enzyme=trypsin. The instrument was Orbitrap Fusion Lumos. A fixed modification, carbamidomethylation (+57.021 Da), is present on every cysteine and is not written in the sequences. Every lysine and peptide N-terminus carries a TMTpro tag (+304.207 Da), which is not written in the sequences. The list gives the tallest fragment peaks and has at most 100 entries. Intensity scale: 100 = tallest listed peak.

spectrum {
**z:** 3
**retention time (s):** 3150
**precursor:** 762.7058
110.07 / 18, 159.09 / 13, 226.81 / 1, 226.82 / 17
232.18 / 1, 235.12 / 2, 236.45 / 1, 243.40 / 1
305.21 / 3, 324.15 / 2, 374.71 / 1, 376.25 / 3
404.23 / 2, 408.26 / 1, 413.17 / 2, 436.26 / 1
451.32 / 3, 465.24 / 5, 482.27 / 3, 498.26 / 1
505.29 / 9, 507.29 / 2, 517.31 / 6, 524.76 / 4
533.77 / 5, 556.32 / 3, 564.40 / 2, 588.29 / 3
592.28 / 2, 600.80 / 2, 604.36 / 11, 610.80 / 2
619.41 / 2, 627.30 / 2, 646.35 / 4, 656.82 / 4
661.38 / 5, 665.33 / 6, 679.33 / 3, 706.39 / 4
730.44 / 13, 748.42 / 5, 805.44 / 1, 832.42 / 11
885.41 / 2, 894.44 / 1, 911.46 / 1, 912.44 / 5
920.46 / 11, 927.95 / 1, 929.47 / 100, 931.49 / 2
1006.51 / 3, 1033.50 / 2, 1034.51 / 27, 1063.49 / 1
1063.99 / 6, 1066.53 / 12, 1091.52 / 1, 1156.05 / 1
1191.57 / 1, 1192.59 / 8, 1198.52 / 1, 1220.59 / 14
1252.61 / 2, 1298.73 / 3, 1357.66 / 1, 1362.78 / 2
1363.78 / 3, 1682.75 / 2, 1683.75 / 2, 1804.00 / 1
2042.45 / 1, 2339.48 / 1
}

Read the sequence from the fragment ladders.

The precursor has m/z 762.7058 and charge 3+, which gives a neutral mass of 2285.096 Da.

y ions: C-terminus first, starting mass water plus a proton (19.018):
y? 404.23: +385.21 = a gap, not read here
y? 517.31: +113.08 = L/I
y? 646.35: +129.04 = E
y? 832.42: +186.07 = a gap that could be W, or A + D, or E + G
y? 929.47: +97.05 = P
y? 1066.53: +137.06 = H
y? 1252.61: +186.08 = W
y? 1682.75: +430.14 = a gap, not read here
What remains between the final y ion and the whole peptide (MH+)? 603.35 = a gap that could be L/I + W, after taking off the terminal +304.21

b series, N-terminal residue first, counted from a proton (1.007):
b1 376.25: +375.24 = A with the terminal +304.21
b2 505.29: +129.04 = E
b3 604.36: +99.07 = V
b4 661.38: +57.02 = G
b5 748.42: +87.04 = S
b6 805.44: +57.02 = G
b7 920.46: +115.02 = D
b8 1034.51: +114.05 = N
b9 1220.59: +186.08 = W
b10 1357.66: +137.07 = H

Putting the steps together: AEVGSGDNWHP(186.07 Da)EL(385.21 Da). This is not a full sequence. I and L are not distinguished.

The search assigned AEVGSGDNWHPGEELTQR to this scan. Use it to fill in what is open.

GE weighs 186.064, for the gap of 186.07.
TQR weighs 385.207, for the gap of 385.21.
The peptide's calculated mass is 2285.100 Da.

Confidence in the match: 0.99
Ion assignments:
imm(H)	110.07
imm(W)	159.09
internal HP	235.12
cleaved tag	305.21
internal WH	324.15
b1	376.25
y3	404.23
internal PGEE	413.17
y8^2	465.24
b2	505.29
y4	517.31
y9-H2O^2	524.76
y9^2	533.77
b3	604.36
y5	646.35
b4	661.38
b10^2	679.33
b5	748.42
b6	805.44
y7	832.42
b14^2	885.41
y8-H2O	911.46
y8-NH3	912.44
b7	920.46
y8	929.47
a8	1006.51
b8	1034.51
y9	1066.53
a9	1192.59
b9	1220.59
y10	1252.61
b10	1357.66
y15	1682.75
y15 13C	1683.75